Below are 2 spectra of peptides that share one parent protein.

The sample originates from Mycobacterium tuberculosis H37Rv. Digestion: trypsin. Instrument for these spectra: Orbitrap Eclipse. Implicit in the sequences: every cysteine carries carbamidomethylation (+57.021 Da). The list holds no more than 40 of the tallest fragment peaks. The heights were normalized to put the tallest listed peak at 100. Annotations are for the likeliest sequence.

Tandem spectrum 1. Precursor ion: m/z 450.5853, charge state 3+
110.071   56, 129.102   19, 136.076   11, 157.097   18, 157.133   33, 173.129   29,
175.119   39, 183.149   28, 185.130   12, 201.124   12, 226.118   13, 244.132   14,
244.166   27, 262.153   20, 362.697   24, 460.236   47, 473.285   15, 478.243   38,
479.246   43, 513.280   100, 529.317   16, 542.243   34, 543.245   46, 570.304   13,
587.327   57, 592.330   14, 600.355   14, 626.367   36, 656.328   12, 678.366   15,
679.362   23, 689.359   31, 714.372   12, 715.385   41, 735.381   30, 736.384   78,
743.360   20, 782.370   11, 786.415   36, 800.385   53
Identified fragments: 110.07 imm(H) | 175.12 y1 | 362.70 y6^2 | 473.29 y4 | 513.28 b4 | 570.30 y5-17 | 587.33 y5 | 626.37 b5
Best match: RQIDLHNQGLR
Est. probability: 0.99

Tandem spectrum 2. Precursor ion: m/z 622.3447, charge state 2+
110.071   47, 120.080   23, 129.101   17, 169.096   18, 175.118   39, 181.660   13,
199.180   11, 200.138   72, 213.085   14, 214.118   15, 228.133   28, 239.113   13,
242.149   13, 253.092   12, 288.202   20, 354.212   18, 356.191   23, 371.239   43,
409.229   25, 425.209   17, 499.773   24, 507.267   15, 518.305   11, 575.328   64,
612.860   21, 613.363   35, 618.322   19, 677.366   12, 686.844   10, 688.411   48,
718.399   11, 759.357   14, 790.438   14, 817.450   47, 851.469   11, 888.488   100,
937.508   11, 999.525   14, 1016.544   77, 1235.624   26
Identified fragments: 120.08 imm(F) | 175.12 y1 | 200.14 a2 | 228.13 b2 | 242.15 int. LQ | 354.21 y3-17 | 356.19 b3 | 371.24 y3 | 409.23 y7^2 | 499.77 y9-18^2 | 518.31 y4 | 575.33 y5 | 688.41 y6 | 817.45 y7 | 888.49 y8 | 999.53 y9-17 | 1016.54 y9
Best match: NLQAEIGFPVR
Est. probability: 0.99

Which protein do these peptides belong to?
Restriction endonuclease (Rv3190c, O53336).

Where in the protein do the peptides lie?
RQIDLHNQGLR (165-175), NLQAEIGFPVR (194-204).

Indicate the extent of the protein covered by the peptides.
Coverage by residue: 22 of 421 (5%).